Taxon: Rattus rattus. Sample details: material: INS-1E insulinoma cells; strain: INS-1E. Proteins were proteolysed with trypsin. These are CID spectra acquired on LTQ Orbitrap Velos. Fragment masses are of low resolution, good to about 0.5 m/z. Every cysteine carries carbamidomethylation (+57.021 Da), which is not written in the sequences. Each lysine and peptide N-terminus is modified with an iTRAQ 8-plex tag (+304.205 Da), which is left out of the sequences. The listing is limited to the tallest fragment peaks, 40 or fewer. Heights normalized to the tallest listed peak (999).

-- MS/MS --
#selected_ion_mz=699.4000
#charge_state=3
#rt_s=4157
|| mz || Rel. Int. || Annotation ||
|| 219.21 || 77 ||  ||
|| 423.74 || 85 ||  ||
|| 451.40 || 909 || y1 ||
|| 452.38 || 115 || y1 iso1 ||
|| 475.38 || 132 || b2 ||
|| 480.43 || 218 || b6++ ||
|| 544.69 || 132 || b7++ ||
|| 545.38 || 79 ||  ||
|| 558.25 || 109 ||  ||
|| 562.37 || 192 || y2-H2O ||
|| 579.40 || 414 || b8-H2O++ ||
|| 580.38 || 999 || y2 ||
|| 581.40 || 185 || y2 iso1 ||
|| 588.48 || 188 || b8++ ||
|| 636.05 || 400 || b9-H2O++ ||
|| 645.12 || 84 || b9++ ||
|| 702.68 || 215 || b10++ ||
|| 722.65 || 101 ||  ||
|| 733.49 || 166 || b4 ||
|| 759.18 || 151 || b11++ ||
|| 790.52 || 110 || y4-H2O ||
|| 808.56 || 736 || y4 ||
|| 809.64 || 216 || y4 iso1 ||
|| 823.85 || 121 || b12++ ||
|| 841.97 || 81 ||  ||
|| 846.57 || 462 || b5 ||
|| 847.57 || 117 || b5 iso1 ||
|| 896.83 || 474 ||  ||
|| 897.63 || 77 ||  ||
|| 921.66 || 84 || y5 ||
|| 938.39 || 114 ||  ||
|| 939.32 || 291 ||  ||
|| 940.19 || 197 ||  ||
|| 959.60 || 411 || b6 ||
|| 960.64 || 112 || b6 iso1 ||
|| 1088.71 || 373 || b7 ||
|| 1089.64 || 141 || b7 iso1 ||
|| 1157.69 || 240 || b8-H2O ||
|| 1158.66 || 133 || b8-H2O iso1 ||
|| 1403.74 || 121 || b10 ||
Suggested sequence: AVEELLESLDLEK (0.99)
Mods: only the fixed ones
Calculated monoisotopic mass: 2095.1874 Da
Precursor mass error: -4.4 ppm
Bonds covered: 10 of 12
Measured neutral mass: 2095.178 Da